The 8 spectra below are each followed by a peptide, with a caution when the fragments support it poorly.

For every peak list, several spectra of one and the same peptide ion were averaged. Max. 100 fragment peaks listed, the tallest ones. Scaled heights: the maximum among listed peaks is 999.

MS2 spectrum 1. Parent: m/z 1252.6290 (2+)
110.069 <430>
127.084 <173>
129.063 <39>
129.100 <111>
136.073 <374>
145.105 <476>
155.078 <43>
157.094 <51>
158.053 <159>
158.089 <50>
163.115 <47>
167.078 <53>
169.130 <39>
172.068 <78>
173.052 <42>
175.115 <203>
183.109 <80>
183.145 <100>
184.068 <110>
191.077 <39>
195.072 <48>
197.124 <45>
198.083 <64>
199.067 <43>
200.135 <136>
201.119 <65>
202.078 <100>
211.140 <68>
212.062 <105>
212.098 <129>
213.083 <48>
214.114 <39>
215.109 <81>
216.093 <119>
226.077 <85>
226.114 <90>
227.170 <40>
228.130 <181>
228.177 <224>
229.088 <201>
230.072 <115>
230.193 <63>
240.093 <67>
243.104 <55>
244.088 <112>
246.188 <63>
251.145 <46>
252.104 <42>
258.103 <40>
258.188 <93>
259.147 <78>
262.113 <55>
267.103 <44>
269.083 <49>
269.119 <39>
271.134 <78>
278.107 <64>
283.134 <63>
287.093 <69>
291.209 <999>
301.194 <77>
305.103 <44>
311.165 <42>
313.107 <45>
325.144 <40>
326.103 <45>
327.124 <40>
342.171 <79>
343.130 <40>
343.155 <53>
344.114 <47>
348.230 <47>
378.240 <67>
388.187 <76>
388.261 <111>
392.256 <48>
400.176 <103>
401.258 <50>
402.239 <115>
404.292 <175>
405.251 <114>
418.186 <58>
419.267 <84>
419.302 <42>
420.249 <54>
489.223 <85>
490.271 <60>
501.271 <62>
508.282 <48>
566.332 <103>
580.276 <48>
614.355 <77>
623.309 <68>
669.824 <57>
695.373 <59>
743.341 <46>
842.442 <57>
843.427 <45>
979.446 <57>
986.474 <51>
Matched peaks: 291.209 -> y1, 419.267 -> y2, 566.332 -> y3, 695.373 -> y4, 842.442 -> y5, 258.188 -> b1, 508.282 -> b3, 401.258 -> y2-H2O, 402.239 -> y2-NH3, 490.271 -> b3-H2O, 669.824 -> b9-H3PO4^2, 230.193 -> a1, 343.155 -> DNI internal, 136.073 -> imm. Y, 145.105 -> tag ion
ID: [iTRAQ4plex]-IYSMK[iTRAQ4plex]T[Phospho]DDNIIFEFQK[iTRAQ4plex] (confidence 60%); [iTRAQ4plex]-IYS[Phospho]MK[iTRAQ4plex]TDDNIIFEFQK[iTRAQ4plex] (confidence 40%)
The site of the modification is ambiguous.

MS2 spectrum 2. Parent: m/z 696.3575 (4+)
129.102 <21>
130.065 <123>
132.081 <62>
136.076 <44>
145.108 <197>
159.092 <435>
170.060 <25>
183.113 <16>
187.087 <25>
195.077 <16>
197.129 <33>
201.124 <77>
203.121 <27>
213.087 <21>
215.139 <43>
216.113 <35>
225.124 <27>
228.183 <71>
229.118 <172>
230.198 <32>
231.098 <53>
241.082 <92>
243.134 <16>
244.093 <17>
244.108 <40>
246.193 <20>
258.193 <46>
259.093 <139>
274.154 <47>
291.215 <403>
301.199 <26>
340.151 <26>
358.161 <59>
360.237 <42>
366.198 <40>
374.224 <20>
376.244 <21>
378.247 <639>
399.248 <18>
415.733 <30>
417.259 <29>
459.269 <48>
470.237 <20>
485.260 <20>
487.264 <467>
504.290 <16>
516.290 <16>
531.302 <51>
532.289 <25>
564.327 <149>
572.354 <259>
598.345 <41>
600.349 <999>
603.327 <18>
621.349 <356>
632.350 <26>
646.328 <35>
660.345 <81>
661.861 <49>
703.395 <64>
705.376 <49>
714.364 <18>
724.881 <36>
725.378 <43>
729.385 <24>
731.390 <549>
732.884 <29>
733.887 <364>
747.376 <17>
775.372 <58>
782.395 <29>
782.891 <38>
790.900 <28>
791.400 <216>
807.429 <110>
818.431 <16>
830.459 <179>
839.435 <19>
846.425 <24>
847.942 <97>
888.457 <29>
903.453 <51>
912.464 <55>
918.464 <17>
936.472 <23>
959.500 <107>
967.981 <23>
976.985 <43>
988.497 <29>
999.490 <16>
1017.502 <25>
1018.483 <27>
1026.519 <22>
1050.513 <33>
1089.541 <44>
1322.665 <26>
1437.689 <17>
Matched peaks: 291.215 -> y1, 378.247 -> y2, 564.327 -> y3, 621.349 -> y4, 807.429 -> y5, 936.472 -> y6, 1050.513 -> y7, 661.861 -> y8^2, 705.376 -> y9^2, 733.887 -> y10^2, 791.400 -> y11^2, 847.942 -> y12^2, 912.464 -> y13^2, 976.985 -> y14^2, 1026.519 -> y15^2, 258.193 -> b1, 487.264 -> b3, 600.349 -> b4, 731.390 -> b5, 830.459 -> b6, 959.500 -> b7, 988.497 -> b15^2, 360.237 -> y2-H2O, 274.154 -> y3-NH3^2, 918.464 -> y6-H2O, 724.881 -> y10-H2O^2, 725.378 -> y10-NH3^2, 782.395 -> y11-H2O^2, 782.891 -> y11-NH3^2, 839.435 -> y12-NH3^2, 903.453 -> y13-H2O^2, 967.981 -> y14-H2O^2, 470.237 -> b3-NH3, 714.364 -> b5-NH3, 230.198 -> a1, 459.269 -> a3, 572.354 -> a4, 703.395 -> a5, 201.124 -> VE-CO internal, 215.139 -> EL-CO internal, 216.113 -> WG-CO internal, 225.124 -> EL-H2O internal, 229.118 -> VE internal, 231.098 -> EE-CO internal, 241.082 -> EE-H2O internal, 243.134 -> EL internal, 244.093 -> NE internal, 244.108 -> WG internal, 259.093 -> EE internal, 340.151 -> VEE-H2O internal, 358.161 -> VEE internal, 399.248 -> GSK[iTRAQ4plex]-H2O internal, 417.259 -> GSK[iTRAQ4plex] internal, 516.290 -> K[iTRAQ4plex]NE internal, 531.302 -> GSK[iTRAQ4plex]N internal, 532.289 -> DGSK[iTRAQ4plex] internal, 603.327 -> SK[iTRAQ4plex]NE internal, 159.092 -> imm. W, 145.108 -> tag ion
ID: [iTRAQ4plex]-IDNLMVEELDGSK[iTRAQ4plex]NEWGWSK[iTRAQ4plex] (confidence 99%)
Molecular formula: C115[13C]9H192N29[15N]3O38S
Theoretical neutral mass: 2781.4009 Da

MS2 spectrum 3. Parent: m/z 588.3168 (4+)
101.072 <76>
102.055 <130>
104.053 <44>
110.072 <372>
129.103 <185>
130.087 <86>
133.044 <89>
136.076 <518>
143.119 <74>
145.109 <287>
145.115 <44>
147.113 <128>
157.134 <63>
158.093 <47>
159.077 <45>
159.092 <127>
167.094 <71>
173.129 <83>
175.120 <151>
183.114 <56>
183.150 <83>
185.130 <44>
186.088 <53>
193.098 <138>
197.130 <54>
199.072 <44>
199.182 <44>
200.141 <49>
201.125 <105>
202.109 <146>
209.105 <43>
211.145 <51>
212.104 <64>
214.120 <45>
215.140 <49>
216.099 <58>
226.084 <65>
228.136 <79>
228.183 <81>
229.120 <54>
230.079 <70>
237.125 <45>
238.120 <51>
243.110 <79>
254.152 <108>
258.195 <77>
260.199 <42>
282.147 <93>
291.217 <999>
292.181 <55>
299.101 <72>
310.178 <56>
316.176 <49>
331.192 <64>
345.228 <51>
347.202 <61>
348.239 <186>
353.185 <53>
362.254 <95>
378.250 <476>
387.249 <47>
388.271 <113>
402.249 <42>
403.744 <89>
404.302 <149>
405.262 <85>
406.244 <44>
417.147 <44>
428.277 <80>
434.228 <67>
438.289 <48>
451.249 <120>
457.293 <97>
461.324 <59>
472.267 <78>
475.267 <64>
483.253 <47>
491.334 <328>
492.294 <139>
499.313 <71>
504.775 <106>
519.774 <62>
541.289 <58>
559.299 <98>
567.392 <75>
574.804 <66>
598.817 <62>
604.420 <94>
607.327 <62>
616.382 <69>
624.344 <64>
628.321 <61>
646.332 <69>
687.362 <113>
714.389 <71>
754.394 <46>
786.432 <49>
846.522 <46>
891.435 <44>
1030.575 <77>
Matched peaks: 291.217 -> y1, 378.250 -> y2, 491.334 -> y3, 604.420 -> y4, 846.522 -> y6, 316.176 -> b2, 472.267 -> b4, 559.299 -> b5, 646.332 -> b6, 891.435 -> b9, 541.289 -> b5-H2O, 628.321 -> b6-H2O, 387.249 -> a3, 101.072 -> imm. Q, 145.109 -> tag ion
ID: [iTRAQ4plex]-GNVGSSSTGVNDSVVNQLLSK[iTRAQ4plex] (confidence 99%)
Molecular formula: C92[13C]6H168N28[15N]2O36
Theoretical neutral mass: 2349.2380 Da

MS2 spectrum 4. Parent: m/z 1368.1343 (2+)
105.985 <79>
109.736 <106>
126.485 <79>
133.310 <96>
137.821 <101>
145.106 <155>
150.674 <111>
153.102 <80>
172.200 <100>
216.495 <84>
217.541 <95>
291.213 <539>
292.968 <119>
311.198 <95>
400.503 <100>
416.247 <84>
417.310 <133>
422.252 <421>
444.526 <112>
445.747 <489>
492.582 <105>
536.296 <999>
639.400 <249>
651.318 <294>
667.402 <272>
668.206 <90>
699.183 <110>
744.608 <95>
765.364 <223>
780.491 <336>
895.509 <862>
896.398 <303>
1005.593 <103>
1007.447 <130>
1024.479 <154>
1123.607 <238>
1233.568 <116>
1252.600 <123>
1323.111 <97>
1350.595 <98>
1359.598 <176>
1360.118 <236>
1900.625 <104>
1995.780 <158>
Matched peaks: 291.213 -> y1, 422.252 -> y2, 536.296 -> y3, 651.318 -> y4, 765.364 -> y5, 896.398 -> y6, 1024.479 -> y7, 417.310 -> b1, 667.402 -> b3, 780.491 -> b4, 895.509 -> b5, 1123.607 -> b7, 1252.600 -> b8, 1007.447 -> y7-NH3, 639.400 -> a3, 1359.598 -> precursor-NH3^2, 145.106 -> tag ion, 1360.118 -> precursor-NH3^2 isotope
ID: [iTRAQ4plex]-K[iTRAQ4plex]SYLDNNEENSEQMNDNMK[iTRAQ4plex] (confidence 99%)
Molecular formula: C103[13C]9H179N30[15N]3O42S2
Theoretical neutral mass: 2734.2540 Da

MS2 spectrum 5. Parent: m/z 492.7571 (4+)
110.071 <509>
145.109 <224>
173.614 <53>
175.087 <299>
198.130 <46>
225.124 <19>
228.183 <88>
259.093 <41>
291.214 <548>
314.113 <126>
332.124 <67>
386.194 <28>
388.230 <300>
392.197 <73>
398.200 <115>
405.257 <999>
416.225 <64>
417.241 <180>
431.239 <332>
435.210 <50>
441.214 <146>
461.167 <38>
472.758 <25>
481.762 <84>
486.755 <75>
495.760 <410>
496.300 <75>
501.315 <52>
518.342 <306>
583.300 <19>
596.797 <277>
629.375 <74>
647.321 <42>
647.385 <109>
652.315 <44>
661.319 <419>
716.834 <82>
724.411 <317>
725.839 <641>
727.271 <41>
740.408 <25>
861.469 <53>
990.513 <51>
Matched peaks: 291.214 -> y1, 405.257 -> y2, 518.342 -> y3, 647.385 -> y4, 198.130 -> b2^2, 496.300 -> b3, 724.411 -> b5, 861.469 -> b6, 431.239 -> b6^2, 990.513 -> b7, 495.760 -> b7^2, 596.797 -> b8^2, 398.200 -> b8^3, 661.319 -> b9^2, 441.214 -> b9^3, 725.839 -> b10^2, 388.230 -> y2-NH3, 501.315 -> y3-NH3, 629.375 -> y4-H2O, 486.755 -> b7-H2O^2, 652.315 -> b9-H2O^2, 716.834 -> b10-H2O^2, 259.093 -> EE internal, 314.113 -> EW[Oxidation]-H2O internal, 332.124 -> EW[Oxidation] internal, 461.167 -> EW[Oxidation]E internal, 110.071 -> imm. H, 145.109 -> tag ion
ID: [iTRAQ4plex]-IHTVEHEW[Oxidation]EELNK[iTRAQ4plex] (confidence 99%)
Molecular formula: C82[13C]6H134N22[15N]2O27
Theoretical neutral mass: 1966.9992 Da

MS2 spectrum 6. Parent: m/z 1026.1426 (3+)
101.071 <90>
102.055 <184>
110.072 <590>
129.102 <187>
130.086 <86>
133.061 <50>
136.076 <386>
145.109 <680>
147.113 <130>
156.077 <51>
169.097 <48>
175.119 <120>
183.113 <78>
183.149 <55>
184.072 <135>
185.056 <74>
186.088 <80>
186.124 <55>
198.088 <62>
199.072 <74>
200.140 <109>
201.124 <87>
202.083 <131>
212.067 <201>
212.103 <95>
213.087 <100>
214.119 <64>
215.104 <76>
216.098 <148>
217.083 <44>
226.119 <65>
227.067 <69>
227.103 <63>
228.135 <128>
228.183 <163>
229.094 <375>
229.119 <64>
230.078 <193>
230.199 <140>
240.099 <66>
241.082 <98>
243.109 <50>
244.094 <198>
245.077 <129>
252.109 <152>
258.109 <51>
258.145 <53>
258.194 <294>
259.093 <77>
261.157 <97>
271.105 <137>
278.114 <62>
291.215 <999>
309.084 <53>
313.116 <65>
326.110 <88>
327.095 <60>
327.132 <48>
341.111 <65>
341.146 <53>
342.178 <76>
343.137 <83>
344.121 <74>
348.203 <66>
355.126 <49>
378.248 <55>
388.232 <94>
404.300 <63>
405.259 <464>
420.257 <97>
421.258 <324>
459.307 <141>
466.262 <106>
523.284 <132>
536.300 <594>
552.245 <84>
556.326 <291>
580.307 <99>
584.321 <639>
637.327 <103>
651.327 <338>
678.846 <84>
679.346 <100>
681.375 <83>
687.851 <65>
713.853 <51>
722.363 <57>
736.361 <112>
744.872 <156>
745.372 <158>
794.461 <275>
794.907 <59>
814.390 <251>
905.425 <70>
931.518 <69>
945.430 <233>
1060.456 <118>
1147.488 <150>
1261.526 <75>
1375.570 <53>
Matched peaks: 291.215 -> y1, 405.259 -> y2, 536.300 -> y3, 651.327 -> y4, 814.390 -> y5, 945.430 -> y6, 1060.456 -> y7, 1147.488 -> y8, 1261.526 -> y9, 1375.570 -> y10, 258.194 -> b1, 421.258 -> b2, 584.321 -> b3, 681.375 -> b4, 794.461 -> b5, 931.518 -> b6, 466.262 -> b6^2, 523.284 -> b7^2, 580.307 -> b8^2, 637.327 -> b9^2, 687.851 -> b10^2, 744.872 -> b11^2, 388.232 -> y2-NH3, 678.846 -> b10-H2O^2, 736.361 -> b11-NH3^2, 230.199 -> a1, 556.326 -> a3, 184.072 -> NS-H2O internal, 186.124 -> NV-CO internal, 198.088 -> NT-H2O internal, 202.083 -> NS internal, 214.119 -> NV internal, 216.098 -> NT internal, 229.094 -> NN internal, 252.109 -> HN internal, 327.132 -> YY internal, 343.137 -> NNN internal, 348.203 -> PIH internal, 110.072 -> imm. H, 136.076 -> imm. Y, 145.109 -> tag ion, 679.346 -> b10-H2O^2 isotope, 745.372 -> b11^2 isotope
ID: [iTRAQ4plex]-IYYPIHNNNTNVNNNSDMYDMNK[iTRAQ4plex] (confidence 99%)
Molecular formula: C126[13C]6H198N36[15N]2O43S2
Theoretical neutral mass: 3075.4058 Da

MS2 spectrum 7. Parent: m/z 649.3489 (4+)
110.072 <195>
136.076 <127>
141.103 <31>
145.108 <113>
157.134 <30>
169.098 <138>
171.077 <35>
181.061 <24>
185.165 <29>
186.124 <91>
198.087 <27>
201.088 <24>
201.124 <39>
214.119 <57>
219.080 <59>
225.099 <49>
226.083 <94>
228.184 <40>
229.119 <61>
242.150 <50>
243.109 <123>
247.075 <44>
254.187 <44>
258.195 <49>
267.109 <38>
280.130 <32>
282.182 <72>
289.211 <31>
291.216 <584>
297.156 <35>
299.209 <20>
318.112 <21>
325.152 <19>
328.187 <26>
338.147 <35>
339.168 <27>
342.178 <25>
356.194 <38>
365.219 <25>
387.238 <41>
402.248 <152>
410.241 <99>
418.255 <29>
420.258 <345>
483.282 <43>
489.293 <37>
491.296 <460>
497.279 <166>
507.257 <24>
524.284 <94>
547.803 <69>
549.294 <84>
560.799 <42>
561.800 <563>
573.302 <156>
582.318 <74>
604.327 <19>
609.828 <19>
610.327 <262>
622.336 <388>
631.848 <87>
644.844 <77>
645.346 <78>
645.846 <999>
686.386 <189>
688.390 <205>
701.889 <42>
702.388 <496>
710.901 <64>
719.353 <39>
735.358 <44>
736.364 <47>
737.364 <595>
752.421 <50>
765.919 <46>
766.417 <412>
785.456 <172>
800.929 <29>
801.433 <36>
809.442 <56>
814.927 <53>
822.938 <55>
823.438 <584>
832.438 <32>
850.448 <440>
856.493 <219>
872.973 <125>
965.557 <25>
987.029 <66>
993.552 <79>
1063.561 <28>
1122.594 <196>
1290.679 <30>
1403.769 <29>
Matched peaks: 291.216 -> y1, 420.258 -> y2, 491.296 -> y3, 622.336 -> y4, 737.364 -> y5, 850.448 -> y6, 1063.561 -> y8, 258.195 -> b1, 387.238 -> b2, 573.302 -> b4, 686.386 -> b5, 785.456 -> b6, 856.493 -> b7, 993.552 -> b8, 497.279 -> b8^2, 1122.594 -> b9, 561.800 -> b9^2, 610.327 -> b10^2, 1290.679 -> b11, 645.846 -> b11^2, 1403.769 -> b12, 702.388 -> b12^2, 766.417 -> b13^2, 823.438 -> b14^2, 872.973 -> b15^2, 987.029 -> b17^2, 402.248 -> y2-H2O, 604.327 -> y4-H2O, 719.353 -> y5-H2O, 832.438 -> y6-H2O, 814.927 -> b14-NH3^2, 965.557 -> a8, 644.844 -> precursor-H2O^4, 141.103 -> PA-CO internal, 169.098 -> PA internal, 186.124 -> NV-CO internal, 201.088 -> AE internal, 201.124 -> LD-CO internal, 214.119 -> NV internal, 219.080 -> DM-CO internal, 229.119 -> LD internal, 242.150 -> IQ internal, 243.109 -> QN internal, 247.075 -> DM internal, 267.109 -> HE internal, 282.182 -> PAI internal, 318.112 -> DMA internal, 328.187 -> VLD internal, 338.147 -> AHE internal, 342.178 -> QNV internal, 356.194 -> IQN internal, 410.241 -> PAIQ internal, 524.284 -> PAIQN internal, 110.072 -> imm. H, 145.108 -> tag ion
ID: [iTRAQ4plex]-LEGELVAHEPAIQNVLDMAEK[iTRAQ4plex] (confidence 99%)
Molecular formula: C108[13C]6H188N28[15N]2O36S
Theoretical neutral mass: 2593.3665 Da

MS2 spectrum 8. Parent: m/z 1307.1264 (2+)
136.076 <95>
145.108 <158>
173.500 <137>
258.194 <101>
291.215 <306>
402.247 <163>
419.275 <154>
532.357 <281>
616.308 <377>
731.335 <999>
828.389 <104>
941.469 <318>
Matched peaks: 291.215 -> y1, 419.275 -> y2, 532.357 -> y3, 258.194 -> b1, 616.308 -> b4, 731.335 -> b5, 828.389 -> b6, 941.469 -> b7, 402.247 -> y2-NH3, 145.108 -> tag ion
ID: [iTRAQ4plex]-IENDDPLMPFMQDFEDIQK[iTRAQ4plex] (confidence 90%)
Molecular formula: C110[13C]6H177N25[15N]2O37S2
Theoretical neutral mass: 2612.2382 Da

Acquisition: The sample derives from Plasmodium falciparum. Fragment ions were generated by HCD.